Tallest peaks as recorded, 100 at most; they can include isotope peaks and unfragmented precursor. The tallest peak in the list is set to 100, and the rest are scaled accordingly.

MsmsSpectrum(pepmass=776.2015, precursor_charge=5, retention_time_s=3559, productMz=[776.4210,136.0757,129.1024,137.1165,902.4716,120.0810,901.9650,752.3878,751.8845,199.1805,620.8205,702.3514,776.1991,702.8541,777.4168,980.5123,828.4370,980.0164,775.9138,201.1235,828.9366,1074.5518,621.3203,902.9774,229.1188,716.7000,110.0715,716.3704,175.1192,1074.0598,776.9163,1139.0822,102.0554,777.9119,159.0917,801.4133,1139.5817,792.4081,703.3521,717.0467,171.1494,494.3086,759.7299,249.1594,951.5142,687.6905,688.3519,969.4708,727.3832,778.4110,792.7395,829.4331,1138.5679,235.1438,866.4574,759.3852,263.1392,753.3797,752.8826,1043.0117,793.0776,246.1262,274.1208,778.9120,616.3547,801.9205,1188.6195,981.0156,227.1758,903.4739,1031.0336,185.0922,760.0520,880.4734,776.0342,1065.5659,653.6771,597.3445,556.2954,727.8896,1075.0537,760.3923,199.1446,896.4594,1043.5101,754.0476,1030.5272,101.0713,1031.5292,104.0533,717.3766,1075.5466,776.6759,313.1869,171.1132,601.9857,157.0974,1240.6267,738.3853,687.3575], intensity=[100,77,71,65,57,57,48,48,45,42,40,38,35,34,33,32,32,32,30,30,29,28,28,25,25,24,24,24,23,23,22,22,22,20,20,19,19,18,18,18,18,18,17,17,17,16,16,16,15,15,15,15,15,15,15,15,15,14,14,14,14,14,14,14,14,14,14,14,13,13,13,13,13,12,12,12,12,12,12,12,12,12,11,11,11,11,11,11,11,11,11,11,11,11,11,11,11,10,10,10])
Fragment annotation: 175.1192 (y1 +R); 616.3547 (y6); 597.3445 (y12^2); 727.3832 (y14^2 +ME); 828.4370 (y16^2 +TT); 901.9650 (y17^2 +F); 951.5142 (y18^2 +V); 980.0164 (y19^2 +G); 653.6771 (y19^3); 1030.5272 (y20^2 +T); 687.3575 (y20^3); 1074.0598 (y21^2 +S); 716.3704 (y21^3); 1138.5679 (y22^2 +E); 759.3852 (y22^3); 792.4081 (y23^3 +V); 185.0922 (b2 +PS); 313.1869 (b3 +K); 157.0974 (b3^2); 556.2954 (b11^2); 1240.6267 (b12 +E); 620.8205 (b12^2); 702.3514 (b13^2 +Y); 751.8845 (b14^2 +V); 801.4133 (b15^2 +V); 776.1991 (prec^5); 171.1494 (int. VV-28); 199.1446 (int. VV); 201.1235 (int. VE-28); 229.1188 (int. VE); 235.1438 (int. YV-28); 263.1392 (int. YV); 101.0713 (imm(Q)); 102.0554 (imm(E)); 104.0533 (imm(M)); 110.0715 (imm(H)); 120.0810 (imm(F)); 136.0757 (imm(Y)); 159.0917 (imm(W)); 621.3203 (b12^2+i); 687.6905 (y20^3+i); 702.8541 (b13^2+i); 703.3521 (b13^2+2i); 716.7000 (y21^3+i); 727.8896 (y14^2+i); 752.3878 (b14^2+i); 752.8826 (b14^2+2i); 753.3797 (b14^2+3i); 792.7395 (y23^3+i); 793.0776 (y23^3+2i); 801.9205 (b15^2+i); 828.9366 (y16^2+i); 829.4331 (y16^2+2i); 902.4716 (y17^2+i); 902.9774 (y17^2+2i); 903.4739 (y17^2+3i); 980.5123 (y19^2+i); 981.0156 (y19^2+2i); 1031.0336 (y20^2+i); 1031.5292 (y20^2+2i)
Suggested sequence: PSKIKWGDAGAEYVVESTGVFTTMEKAGAHLQGGAKR
Confidence: very strong
Competing matches: -
Matched intensity: 62%; Organism: Homo sapiens; Precursor neutral mass: 3875.971 Da

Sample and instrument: The analysed material came from Homo sapiens. Recorded for this sample: strain: MCF-7; material: cell lysate; method: SILAC, Q Exactive; silac pair: MCF-7 vs MCF-7 control. Fragmentation mode: HCD.